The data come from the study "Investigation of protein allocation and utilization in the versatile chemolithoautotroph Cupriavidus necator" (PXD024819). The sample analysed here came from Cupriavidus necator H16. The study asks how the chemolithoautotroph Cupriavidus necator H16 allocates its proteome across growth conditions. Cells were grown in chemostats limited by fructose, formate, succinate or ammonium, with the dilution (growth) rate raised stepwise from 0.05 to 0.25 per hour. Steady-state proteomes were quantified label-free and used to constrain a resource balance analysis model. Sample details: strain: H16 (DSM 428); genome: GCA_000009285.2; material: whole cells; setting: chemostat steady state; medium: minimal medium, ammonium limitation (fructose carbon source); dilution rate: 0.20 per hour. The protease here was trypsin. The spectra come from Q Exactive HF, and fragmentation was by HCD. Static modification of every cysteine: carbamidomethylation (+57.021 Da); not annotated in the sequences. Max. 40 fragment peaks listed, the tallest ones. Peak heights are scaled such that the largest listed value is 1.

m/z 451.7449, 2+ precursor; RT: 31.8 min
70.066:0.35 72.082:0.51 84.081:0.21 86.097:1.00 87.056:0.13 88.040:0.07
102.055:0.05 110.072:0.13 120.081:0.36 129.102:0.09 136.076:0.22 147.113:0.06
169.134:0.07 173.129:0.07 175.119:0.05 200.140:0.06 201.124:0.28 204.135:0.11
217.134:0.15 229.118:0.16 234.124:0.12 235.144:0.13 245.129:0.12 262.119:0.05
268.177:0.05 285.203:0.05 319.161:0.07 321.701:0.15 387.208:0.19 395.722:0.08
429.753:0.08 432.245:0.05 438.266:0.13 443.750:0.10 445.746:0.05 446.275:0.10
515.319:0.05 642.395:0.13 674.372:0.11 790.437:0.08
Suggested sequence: VELEIDGK, high, 99%
Modified residues: none
Precursor mass error: -0.5 ppm
Matched intensity: 46%
Bonds covered: 5 of 7
Protein: NADH-quinone oxidoreductase (nuoG, Q0KCS4)
Protein positions: 2-9
Organism: Cupriavidus necator
Order taken from the database: V1-E2, L3-E4
Fragment matches:
| m/z | ion |
|---|---|
| 147.113 | y1+ |
| 204.135 | y2+ |
| 319.161 | y3+ |
| 432.245 | y4+ |
| 674.372 | y6+ |
| 229.118 | b2+ |
| 129.102 | y1-H2O+ |
| 201.124 | a2+ |
| 72.082 | imm. V |
| 84.081 | imm. K-NH3 |
| 86.097 | imm. L/I |
| 88.040 | imm. D |
| 102.055 | imm. E |